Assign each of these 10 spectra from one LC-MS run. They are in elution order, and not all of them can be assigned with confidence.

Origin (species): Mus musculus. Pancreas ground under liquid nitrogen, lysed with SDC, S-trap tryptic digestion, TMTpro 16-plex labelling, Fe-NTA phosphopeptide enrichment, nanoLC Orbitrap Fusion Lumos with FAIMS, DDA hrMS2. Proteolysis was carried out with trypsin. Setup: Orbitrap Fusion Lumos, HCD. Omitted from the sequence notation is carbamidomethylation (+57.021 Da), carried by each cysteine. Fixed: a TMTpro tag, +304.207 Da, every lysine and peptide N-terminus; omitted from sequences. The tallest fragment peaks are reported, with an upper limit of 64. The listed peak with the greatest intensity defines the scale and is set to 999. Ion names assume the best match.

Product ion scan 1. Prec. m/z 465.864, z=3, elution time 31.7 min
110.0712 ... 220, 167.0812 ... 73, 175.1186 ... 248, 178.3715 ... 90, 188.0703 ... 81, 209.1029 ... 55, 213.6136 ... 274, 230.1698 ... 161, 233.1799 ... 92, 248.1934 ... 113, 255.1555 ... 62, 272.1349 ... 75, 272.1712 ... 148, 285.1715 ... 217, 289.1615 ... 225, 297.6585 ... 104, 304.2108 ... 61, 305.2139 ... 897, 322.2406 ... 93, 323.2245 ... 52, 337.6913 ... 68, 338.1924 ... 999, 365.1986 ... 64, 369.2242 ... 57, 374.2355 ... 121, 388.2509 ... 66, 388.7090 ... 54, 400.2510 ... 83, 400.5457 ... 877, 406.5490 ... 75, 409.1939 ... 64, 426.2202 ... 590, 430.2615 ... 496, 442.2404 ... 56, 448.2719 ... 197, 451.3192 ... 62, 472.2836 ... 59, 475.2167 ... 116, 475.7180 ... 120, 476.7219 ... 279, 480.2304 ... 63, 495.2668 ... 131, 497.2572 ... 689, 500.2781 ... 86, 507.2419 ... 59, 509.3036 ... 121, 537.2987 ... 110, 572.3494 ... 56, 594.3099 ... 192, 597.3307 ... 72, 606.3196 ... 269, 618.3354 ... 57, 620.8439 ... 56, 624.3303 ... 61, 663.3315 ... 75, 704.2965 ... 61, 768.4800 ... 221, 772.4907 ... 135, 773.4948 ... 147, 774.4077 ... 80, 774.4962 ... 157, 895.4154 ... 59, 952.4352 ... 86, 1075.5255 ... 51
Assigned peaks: {"y1 +R": 175.1186, "y2 +N": 289.1615, "y3 +H": 426.2202, "y3^2": 213.6136, "y4 +A": 497.2572, "y5 +P": 594.3099, "y5^2": 297.6585, "y2-NH3": 272.1349, "y3-NH3": 409.1939, "y4-NH3": 480.2304, "y6-H3PO4": 663.3315, "b2-H3PO4": 537.2987, "b3-H3PO4": 704.2965, "H immonium": 110.0712, "tag ion": 305.2139}
Proposed peptide: S(+79.97)YS(+79.97)PAHNR, probability 98%
Modified residues: phosphorylation on S1 and phosphorylation on S3
Protein match: Thyroid hormone receptor-associated protein 3 (Thrap3, Q569Z6)

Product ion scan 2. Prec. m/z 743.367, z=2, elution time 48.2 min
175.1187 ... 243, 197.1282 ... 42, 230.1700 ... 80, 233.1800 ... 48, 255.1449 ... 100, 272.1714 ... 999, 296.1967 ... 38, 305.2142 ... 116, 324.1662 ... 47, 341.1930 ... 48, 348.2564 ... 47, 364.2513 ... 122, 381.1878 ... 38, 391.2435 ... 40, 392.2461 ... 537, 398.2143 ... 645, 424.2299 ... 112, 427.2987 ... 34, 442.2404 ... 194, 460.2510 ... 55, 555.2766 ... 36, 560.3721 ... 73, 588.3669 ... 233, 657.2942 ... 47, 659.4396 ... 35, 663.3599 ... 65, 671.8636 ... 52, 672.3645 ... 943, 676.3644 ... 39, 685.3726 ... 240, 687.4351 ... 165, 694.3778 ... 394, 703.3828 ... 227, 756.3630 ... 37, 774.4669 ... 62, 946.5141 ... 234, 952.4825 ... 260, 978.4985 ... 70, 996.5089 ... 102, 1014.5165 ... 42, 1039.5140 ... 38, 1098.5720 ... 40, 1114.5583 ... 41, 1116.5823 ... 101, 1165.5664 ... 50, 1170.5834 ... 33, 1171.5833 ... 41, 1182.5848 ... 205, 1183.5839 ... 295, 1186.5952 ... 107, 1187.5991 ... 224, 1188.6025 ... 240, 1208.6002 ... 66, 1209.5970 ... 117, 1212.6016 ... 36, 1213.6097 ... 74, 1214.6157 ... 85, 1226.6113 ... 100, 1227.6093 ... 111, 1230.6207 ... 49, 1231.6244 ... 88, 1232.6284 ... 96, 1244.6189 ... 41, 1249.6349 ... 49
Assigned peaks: {"y1 +R": 175.1187, "y2 +P": 272.1714, "b1 +S": 392.2461, "b3 +PV": 588.3669, "b4 +V": 687.4351, "b5 +S": 774.4669, "b7 +GD": 946.5141, "y2-NH3": 255.1449, "y3-H3PO4": 341.1930, "y4-H3PO4": 442.2404, "y10-H3PO4": 996.5089, "b9-H3PO4": 1116.5823, "a1": 364.2513, "a3": 560.3721, "a4": 659.4396, "p-H3PO4^2": 694.3778, "int(PVV)": 296.1967, "int(PVVSGD)": 555.2766, "tag ion": 305.2142}
Proposed peptide: SPVVSGDTS(+79.97)PR, probability 99%
Modified residues: phosphorylation on S9
Protein match: Microtubule-associated protein tau (Mapt, P10637)

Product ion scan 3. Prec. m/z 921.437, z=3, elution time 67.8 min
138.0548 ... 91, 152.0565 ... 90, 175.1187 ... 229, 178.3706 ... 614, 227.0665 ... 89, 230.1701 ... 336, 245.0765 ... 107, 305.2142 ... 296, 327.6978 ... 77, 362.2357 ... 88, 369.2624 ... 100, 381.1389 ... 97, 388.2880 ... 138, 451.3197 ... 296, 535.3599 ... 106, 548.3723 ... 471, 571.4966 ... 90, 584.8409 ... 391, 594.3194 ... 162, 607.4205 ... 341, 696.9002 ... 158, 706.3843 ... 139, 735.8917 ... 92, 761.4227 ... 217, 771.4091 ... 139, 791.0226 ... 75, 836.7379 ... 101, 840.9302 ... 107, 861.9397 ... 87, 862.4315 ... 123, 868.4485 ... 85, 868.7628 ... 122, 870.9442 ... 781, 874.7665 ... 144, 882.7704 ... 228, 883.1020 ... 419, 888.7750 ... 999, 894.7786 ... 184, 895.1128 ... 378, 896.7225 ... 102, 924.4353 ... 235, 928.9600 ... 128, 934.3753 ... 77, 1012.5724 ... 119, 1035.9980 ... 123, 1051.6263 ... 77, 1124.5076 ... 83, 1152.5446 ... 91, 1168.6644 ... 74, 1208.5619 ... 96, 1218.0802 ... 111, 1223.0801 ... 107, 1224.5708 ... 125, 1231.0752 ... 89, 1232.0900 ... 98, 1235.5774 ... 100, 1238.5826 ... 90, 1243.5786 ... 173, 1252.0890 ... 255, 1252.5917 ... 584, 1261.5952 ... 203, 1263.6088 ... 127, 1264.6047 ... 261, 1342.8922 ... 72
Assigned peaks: {"y1 +R": 175.1187, "y2 +K": 607.4205, "y5 +EFE": 1012.5724, "y6 +R": 1168.6644, "y6^2": 584.8409, "y8^2 +QD": 706.3843, "y11^2 +AEE": 870.9442, "y14^2 +SQD": 1035.9980, "b1 +G": 362.2357, "y11-H2O^2": 861.9397, "y11-NH3^2": 862.4315, "b3-H3PO4": 594.3194, "b6-H3PO4": 924.4353, "b8-H3PO4": 1124.5076, "p-H3PO4^3": 888.7750, "tag ion": 305.2142}
Proposed peptide: GYS(+79.97)SQDAEEQDREFEKR, probability 95%
Modified residues: phosphorylation on S3
Protein match: 182 kDa tankyrase-1-binding protein (Tnks1bp1, P58871)

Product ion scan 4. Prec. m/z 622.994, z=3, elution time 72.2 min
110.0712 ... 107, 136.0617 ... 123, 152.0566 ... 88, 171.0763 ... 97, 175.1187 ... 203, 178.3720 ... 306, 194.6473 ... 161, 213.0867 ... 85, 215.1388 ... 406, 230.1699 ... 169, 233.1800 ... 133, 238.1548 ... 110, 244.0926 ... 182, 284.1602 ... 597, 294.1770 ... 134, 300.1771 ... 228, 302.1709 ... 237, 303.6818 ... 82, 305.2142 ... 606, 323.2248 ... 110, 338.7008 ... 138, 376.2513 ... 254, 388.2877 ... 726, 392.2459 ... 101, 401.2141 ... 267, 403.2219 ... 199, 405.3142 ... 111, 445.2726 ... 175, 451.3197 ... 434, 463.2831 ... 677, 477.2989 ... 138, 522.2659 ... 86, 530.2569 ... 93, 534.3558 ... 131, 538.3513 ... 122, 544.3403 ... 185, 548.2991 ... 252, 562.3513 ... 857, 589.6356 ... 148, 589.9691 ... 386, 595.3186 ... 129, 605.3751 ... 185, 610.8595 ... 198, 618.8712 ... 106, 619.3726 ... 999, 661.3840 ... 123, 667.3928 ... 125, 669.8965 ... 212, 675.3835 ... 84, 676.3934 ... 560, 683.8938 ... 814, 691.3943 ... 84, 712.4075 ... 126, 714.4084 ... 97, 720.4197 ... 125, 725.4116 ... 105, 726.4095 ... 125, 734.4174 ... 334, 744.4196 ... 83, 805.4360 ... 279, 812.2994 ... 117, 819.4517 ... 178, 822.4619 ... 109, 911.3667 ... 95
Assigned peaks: {"b1 +A": 376.2513, "b2 +S": 463.2831, "b3 +V": 562.3513, "b4 +N": 676.3934, "b5 +E": 805.4360, "b6^2 +K": 619.3726, "b7^2 +E": 683.8938, "b8^2 +T": 734.4174, "y2-H3PO4": 215.1388, "y3-H3PO4": 302.1709, "y4-H3PO4": 403.2219, "b2-H2O": 445.2726, "b3-H2O": 544.3403, "b6-NH3^2": 610.8595, "b7-NH3^2": 675.3835, "b8-H2O^2": 725.4116, "b10-H3PO4^2": 819.4517, "a3": 534.3558, "int(NE)": 244.0926, "int(EKE)": 691.3943, "tag ion": 305.2142}
Proposed peptide: ASVNEKETST(+79.97)L, probability 70% or ASVNEKETS(+79.97)TL, probability 25%
Protein match: Chemerin-like receptor 1 (Cmklr1, P97468)

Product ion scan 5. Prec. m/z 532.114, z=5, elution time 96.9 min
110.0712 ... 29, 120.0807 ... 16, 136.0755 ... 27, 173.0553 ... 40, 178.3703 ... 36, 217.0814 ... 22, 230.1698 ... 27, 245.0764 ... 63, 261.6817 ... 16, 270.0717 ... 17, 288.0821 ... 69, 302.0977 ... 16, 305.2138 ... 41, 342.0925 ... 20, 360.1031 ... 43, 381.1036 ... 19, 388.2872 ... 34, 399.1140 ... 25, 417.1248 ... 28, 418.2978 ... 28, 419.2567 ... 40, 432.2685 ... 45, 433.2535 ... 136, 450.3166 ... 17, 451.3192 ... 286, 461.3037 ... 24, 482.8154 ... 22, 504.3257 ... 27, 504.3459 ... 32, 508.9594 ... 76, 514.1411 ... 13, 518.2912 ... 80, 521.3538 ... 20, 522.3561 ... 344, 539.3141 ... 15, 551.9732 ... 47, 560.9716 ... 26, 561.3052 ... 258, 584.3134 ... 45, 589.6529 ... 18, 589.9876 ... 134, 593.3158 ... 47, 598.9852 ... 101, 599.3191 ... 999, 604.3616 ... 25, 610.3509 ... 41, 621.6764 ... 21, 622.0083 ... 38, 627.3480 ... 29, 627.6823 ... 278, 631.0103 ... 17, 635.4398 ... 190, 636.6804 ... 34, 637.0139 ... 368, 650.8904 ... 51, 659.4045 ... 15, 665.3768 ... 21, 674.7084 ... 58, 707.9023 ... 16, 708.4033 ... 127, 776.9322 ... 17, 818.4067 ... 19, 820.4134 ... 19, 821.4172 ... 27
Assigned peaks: {"y1 +K": 451.3192, "y2 +A": 522.3561, "y2^2": 261.6817, "y3 +I": 635.4398, "b1 +L": 418.2978, "b3 +GE": 604.3616, "b6^2 +TYK": 650.8904, "b7^2 +D": 708.4033, "b8^2 +H": 776.9322, "b8^3": 518.2912, "b9^3 +E": 561.3052, "b10^3 +N": 599.3191, "b11^3 +I": 637.0139, "b12^3 +I": 674.7084, "y2-H2O": 504.3459, "H immonium": 110.0712, "Y immonium": 136.0755, "tag ion": 305.2138}
Proposed peptide: LGETYKDHENIIIAK, probability 99%
Modified residues: only the fixed ones
Protein match: Protein disulfide-isomerase (P4hb, P09103)

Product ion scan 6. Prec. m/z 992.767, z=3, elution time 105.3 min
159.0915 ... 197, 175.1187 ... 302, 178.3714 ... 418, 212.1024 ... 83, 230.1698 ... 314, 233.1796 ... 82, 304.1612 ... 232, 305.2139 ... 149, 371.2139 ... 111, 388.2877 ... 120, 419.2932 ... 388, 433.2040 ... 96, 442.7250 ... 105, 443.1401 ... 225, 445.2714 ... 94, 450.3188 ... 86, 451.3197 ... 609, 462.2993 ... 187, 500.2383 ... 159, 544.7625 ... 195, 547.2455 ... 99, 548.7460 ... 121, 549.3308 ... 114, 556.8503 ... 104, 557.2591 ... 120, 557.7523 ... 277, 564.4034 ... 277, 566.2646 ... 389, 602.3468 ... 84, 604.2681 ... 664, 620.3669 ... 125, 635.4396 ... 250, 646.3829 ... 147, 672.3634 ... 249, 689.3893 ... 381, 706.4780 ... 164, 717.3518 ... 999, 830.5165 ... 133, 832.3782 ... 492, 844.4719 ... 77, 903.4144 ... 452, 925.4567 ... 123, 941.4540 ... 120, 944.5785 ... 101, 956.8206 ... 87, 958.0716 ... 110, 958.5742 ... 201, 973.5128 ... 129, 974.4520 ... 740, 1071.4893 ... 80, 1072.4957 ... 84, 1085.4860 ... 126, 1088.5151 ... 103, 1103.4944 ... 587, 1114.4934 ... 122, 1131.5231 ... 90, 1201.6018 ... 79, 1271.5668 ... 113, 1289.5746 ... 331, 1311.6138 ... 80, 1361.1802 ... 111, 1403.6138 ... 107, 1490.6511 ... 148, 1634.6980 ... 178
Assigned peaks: {"y1 +R": 175.1187, "y2 +E": 304.1612, "y3 +E": 433.2040, "y4 +N": 547.2455, "y5 +G": 604.2681, "y6 +L": 717.3518, "y7 +D": 832.3782, "y8 +A": 903.4144, "y9 +A": 974.4520, "y10 +E": 1103.4944, "y11 +W": 1289.5746, "y12 +N": 1403.6138, "y13 +S": 1490.6511, "y15 +GS": 1634.6980, "y10-H2O": 1085.4860, "y11-H2O": 1271.5668, "int(PDDD)": 443.1401, "W immonium": 159.0915, "tag ion": 305.2139}
Proposed peptide: RSAS(+79.97)PDDDLGSSNWEAADLGNEER as its M+1 isotope, probability 90%
Modified residues: phosphorylation on S4

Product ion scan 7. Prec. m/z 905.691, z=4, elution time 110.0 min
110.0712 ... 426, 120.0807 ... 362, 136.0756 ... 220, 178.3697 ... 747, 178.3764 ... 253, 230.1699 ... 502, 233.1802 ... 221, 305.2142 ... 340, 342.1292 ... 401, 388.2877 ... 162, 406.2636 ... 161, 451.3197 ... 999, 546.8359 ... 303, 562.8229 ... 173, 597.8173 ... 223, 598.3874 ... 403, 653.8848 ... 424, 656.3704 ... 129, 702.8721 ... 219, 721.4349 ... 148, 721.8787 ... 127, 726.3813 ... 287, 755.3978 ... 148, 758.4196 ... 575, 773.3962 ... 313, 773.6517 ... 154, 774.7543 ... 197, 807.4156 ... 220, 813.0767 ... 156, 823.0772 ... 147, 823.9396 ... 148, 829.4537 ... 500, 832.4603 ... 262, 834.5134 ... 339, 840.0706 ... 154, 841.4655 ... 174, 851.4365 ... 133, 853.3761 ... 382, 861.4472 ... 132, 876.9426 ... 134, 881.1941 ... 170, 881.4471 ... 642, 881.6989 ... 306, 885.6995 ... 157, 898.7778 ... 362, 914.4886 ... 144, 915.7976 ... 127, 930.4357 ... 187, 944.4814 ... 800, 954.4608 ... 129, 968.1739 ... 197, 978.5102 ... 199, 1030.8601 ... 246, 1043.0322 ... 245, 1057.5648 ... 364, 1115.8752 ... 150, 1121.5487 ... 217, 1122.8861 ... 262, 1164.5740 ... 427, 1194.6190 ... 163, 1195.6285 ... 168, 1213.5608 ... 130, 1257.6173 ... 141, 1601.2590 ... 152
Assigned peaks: {"y1 +K": 451.3197, "y2 +F": 598.3874, "y3 +C": 758.4196, "y4 +A": 829.4537, "y5 +D": 944.4814, "y6 +L": 1057.5648, "y7 +H": 1194.6190, "y7^2": 597.8173, "b1 +T": 406.2636, "b7^2": 702.8721, "b9^2 +LE": 823.9396, "b10^2 +D": 881.4471, "b15^2": 1213.5608, "b5-H3PO4^2": 546.8359, "b7-H3PO4^2": 653.8848, "b10-H3PO4^2": 832.4603, "b11-NH3^2": 954.4608, "b12-H3PO4^2": 978.5102, "b13-H3PO4^2": 1043.0322, "b15-H3PO4^2": 1164.5740, "p-H3PO4^4": 881.1941, "H immonium": 110.0712, "F immonium": 120.0807, "Y immonium": 136.0756, "tag ion": 305.2142, "y7 isotope": 1195.6285}
Proposed peptide: TAKNS(+79.97)VDLEDYEEQDHLDACFK, probability 85% or T(+79.97)AKNSVDLEDYEEQDHLDACFK, probability 10%
Modified residues: phosphorylation on S5
Protein match: Lysine-specific demethylase PHF2 (Phf2, Q9WTU0)

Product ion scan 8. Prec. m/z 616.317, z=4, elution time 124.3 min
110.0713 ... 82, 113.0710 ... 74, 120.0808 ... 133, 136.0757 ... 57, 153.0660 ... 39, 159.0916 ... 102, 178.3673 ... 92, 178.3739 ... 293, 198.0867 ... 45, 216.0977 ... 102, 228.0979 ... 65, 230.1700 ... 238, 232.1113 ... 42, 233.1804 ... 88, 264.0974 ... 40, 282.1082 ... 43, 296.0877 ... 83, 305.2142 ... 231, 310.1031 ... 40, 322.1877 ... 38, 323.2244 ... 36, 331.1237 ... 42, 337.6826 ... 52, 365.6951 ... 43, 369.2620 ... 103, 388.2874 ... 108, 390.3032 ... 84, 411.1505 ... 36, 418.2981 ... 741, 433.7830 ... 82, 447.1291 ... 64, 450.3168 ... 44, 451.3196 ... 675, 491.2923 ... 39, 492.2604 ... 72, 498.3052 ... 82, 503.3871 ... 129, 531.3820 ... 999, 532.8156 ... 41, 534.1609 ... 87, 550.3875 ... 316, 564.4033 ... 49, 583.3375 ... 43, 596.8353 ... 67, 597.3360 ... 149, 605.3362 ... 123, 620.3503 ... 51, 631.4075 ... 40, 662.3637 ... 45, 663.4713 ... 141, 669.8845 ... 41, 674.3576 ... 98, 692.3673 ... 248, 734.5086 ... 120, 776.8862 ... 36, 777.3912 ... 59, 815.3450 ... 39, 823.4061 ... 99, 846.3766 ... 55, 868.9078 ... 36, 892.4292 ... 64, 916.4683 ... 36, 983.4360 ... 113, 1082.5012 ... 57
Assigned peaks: {"y1 +K": 451.3196, "y2 +V": 550.3875, "y3 +L": 663.4713, "y4 +A": 734.5086, "b1 +W": 491.2923, "b2 +N": 605.3362, "b3 +S": 692.3673, "b4 +M": 823.4061, "b5 +C": 983.4360, "b6 +V": 1082.5012, "b3-H2O": 674.3576, "int(CGND)": 447.1291, "W immonium": 159.0916, "tag ion": 305.2142}
Proposed peptide: WNSMCVSCGNDIALVK, probability 99%
Modified residues: only the fixed ones
Protein match: Chymotrypsin-like elastase family member 3B (Cela3b, Q9CQ52)

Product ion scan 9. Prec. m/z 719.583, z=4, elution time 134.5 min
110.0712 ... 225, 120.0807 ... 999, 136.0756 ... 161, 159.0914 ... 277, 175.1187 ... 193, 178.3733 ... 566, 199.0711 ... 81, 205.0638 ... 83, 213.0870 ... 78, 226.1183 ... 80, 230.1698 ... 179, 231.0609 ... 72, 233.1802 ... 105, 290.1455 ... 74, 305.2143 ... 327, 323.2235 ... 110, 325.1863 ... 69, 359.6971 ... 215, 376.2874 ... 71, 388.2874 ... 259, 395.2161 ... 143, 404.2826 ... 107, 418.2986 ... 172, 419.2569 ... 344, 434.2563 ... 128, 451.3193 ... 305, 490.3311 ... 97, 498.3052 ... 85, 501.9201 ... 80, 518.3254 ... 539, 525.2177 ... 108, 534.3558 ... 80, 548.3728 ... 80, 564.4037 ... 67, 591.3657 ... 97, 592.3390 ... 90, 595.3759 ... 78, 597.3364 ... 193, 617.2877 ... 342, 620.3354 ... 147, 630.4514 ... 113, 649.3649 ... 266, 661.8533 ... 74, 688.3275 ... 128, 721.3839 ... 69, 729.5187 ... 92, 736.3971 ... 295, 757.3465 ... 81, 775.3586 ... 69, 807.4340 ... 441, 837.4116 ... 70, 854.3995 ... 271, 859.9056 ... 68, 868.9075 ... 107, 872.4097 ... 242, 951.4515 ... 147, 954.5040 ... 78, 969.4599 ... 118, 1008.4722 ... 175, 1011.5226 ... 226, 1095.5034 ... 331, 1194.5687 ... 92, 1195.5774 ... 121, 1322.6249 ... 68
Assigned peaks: {"y1 +R": 175.1187, "y2 +D": 290.1455, "y5 +PTE": 617.2877, "y6 +A": 688.3275, "y9^2 +PPS(+79.97)": 525.2177, "b1 +N": 419.2569, "b2 +V": 518.3254, "b3 +M": 649.3649, "b4 +S": 736.3971, "b5 +A": 807.4340, "b6 +F": 954.5040, "b7 +G": 1011.5226, "y7-H3PO4": 757.3465, "y8-H3PO4": 854.3995, "y9-H3PO4": 951.4515, "y10-H3PO4": 1008.4722, "y11-H3PO4": 1095.5034, "y12-H3PO4": 1194.5687, "y13-H3PO4": 1322.6249, "a2": 490.3311, "int(DD)": 231.0609, "F immonium": 120.0807, "tag ion": 305.2143, "y12-H3PO4 isotope": 1195.5774}
Proposed peptide: NVMSAFGLTDDQVSGPPS(+79.97)APTEDR, probability 65% or NVMSAFGLTDDQVS(+79.97)GPPSAPTEDR, probability 35%
Protein match: TFG protein (Tfg, Q9Z1A1)

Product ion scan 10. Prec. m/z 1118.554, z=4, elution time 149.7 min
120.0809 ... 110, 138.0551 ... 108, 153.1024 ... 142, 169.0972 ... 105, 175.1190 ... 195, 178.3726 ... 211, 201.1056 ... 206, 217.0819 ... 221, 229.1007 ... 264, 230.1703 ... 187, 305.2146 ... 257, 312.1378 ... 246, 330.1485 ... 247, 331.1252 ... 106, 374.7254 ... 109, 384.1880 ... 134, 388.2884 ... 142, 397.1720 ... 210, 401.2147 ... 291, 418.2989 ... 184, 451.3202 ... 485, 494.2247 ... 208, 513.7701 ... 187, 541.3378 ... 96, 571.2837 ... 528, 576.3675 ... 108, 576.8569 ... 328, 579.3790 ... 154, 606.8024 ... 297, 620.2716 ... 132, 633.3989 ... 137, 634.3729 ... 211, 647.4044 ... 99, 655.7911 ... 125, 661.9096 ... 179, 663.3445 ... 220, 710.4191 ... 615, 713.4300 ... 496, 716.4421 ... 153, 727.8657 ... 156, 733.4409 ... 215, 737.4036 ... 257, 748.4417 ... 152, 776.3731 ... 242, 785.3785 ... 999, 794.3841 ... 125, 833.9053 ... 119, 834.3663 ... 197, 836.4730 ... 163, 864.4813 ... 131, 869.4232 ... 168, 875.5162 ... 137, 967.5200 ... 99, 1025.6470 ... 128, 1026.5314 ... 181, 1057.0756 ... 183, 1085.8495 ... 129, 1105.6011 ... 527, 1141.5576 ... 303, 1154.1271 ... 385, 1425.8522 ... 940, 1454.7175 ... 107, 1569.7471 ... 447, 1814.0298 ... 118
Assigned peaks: {"y1 +R": 175.1190, "y3 +PE": 401.2147, "y6 +PVI": 710.4191, "y9 +PWK": 1425.8522, "y9^2": 713.4300, "y13": 1814.0298, "y16^2 +PSD": 1057.0756, "y17^2 +P": 1105.6011, "y17^3": 737.4036, "y18^2 +P": 1154.1271, "b7^2": 620.2716, "b8^2 +A": 655.7911, "b11^2 +LED": 834.3663, "y3-NH3": 384.1880, "b4-H3PO4": 748.4417, "b4-H3PO4^2": 374.7254, "b6-H3PO4": 1026.5314, "b6-H3PO4^2": 513.7701, "b7-H3PO4": 1141.5576, "b7-H3PO4^2": 571.2837, "b8-H3PO4^2": 606.8024, "b9-H3PO4^2": 663.3445, "b10-H3PO4": 1454.7175, "b10-H3PO4^2": 727.8657, "b11-H3PO4": 1569.7471, "b11-H3PO4^2": 785.3785, "b12-H3PO4^2": 833.9053, "b13-H3PO4^2": 869.4232, "int(PA)": 169.0972, "int(PM-CO)": 201.1056, "int(PM)": 229.1007, "int(PMT-H2O)": 312.1378, "int(PMT)": 330.1485, "int(PPSD)": 397.1720, "int(PPPSD)": 494.2247, "int(PWK)": 716.4421, "int(PWKPVI)": 1025.6470, "F immonium": 120.0809, "tag ion": 305.2146}
Proposed peptide: RAFS(+79.97)YDDALEDPAPMTPPPSDMGSIPWKPVIPER, probability 99%
Modified residues: phosphorylation on S4